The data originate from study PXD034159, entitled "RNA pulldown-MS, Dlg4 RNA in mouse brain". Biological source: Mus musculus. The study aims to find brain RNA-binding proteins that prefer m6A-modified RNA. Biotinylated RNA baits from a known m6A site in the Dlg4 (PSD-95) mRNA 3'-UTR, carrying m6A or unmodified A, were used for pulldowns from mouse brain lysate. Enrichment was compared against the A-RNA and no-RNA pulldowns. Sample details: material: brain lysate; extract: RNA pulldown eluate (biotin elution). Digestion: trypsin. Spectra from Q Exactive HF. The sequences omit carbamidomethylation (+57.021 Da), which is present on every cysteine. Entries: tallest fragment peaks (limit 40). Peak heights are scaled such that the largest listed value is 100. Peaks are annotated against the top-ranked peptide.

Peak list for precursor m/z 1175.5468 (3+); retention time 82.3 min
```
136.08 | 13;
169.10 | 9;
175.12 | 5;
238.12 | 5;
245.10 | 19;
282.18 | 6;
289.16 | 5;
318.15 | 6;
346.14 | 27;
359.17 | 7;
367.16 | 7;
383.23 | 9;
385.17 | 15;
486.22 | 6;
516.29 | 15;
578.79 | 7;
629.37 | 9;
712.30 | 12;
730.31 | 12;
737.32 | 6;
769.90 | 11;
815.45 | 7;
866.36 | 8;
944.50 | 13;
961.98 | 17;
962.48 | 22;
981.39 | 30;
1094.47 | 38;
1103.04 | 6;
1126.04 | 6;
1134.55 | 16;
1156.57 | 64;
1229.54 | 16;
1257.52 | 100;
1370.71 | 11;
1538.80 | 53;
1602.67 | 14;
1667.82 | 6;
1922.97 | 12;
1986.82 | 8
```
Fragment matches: 175.12 (y1 +R), 289.16 (y2 +N), 516.29 (y5 +GGI), 629.37 (y6 +L), 815.45 (y7 +W), 944.50 (y8 +E), 1156.57 (y10 +PD), 578.79 (y10++), 1370.71 (y12 +LT), 1538.80 (y14 +PA), 769.90 (y14++), 1667.82 (y15 +E), 1922.97 (y18 +PGT), 961.98 (y18++), 1134.55 (y21++ +PM[+15.9949]T), 359.17 (b3 +RSD), 737.32 (b6 +SYQ), 866.36 (b7 +E), 981.39 (b8 +D), 1094.47 (b9 +I), 1257.52 (b10 +Y), 1602.67 (b13 +PM[+15.9949]T), 1986.82 (b17), 1126.04 (y21-NH3++), 1229.54 (a10), 169.10 (int PA), 245.10 (int PM[+15.9949]), 282.18 (int PAL), 346.14 (int PM[+15.9949]T), 383.23 (int PALT), 385.17 (int PGTE), 486.22 (int QEDI), 136.08 (Imm-Y), 962.48 (y18++ iso1)
First choice: RSDSYQEDIYPM[+15.9949]TPGTEPALTPDEWLGGINR, almost certain
Intensity explained: 93% | Bond coverage: 17 of 30 | Source protein: Coronin-2B (Coro2b, Q8BH44) | Residues: 360-390 | Species: Mus musculus | Stretches of unproven order: R1-D3, S4-Q6, P11-T13, P14-T16, P18-A19, L20-T21, P22-D23, G27-I29